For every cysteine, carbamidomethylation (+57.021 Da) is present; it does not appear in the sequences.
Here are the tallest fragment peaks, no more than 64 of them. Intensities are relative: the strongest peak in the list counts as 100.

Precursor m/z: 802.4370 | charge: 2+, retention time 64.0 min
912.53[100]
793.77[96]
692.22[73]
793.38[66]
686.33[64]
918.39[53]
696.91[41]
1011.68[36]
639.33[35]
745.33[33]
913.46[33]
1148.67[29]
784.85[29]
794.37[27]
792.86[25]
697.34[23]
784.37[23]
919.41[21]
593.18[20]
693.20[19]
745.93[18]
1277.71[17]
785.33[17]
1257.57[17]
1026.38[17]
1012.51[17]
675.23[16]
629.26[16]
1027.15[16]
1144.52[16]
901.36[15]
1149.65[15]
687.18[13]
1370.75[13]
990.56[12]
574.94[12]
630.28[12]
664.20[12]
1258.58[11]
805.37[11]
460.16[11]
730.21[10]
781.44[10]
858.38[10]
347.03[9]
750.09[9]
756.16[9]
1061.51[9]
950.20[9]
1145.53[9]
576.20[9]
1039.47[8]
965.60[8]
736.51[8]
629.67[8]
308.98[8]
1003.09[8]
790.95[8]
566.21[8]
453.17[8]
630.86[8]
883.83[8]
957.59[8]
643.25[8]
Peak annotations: y6 686.33, y8 912.53, y9 1011.68, y10 1148.67, y10(2+) 574.94, y11 1277.71, y11(2+) 639.33, y12(2+) 696.91, y13(2+) 745.33, b5 593.18, b6 692.22, b7 805.37, b8 918.39, b10 1144.52, b11 1257.57, b12 1370.75, y7-H2O 781.44, b3-H2O 308.98, b5-NH3 576.20, b6-NH3 675.23, b8-NH3 901.36, a6 664.20, y4 or b8(2+) 460.16, precursor-H2O(2+) 793.77, y6 iso1 687.18, b6 iso1 693.20, y8 iso1 913.46, b8 iso1 919.41, y9 iso1 1012.51, b10 iso1 1145.53, y10 iso1 1149.65, b11 iso1 1258.58
Interpretation: NPDEHVILPEIISK (secure)
Mods: none
Calculated mass: 1602.8617 Da
Matched intensity: 66%
Bonds covered: 11 of 13
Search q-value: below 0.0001
Observed mass: 1602.859 Da

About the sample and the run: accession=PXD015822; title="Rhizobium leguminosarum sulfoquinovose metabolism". Origin (species): Rhizobium cf. leguminosarum. Whole-cell lysates in SDS buffer, acetone precipitation, urea/thiourea resuspension, TCEP reduction, chloroacetamide alkylation, overnight trypsin digestion, C18 StageTip cleanup; label-free DDA on LTQ Orbitrap Elite. The sample: material: whole cell lysate; treatment: sulfoquinovose. Proteolysis was carried out with trypsin. Spectra were recorded on LTQ Orbitrap Elite using CID fragmentation. The fragment scans are low resolution (about ±0.5 m/z).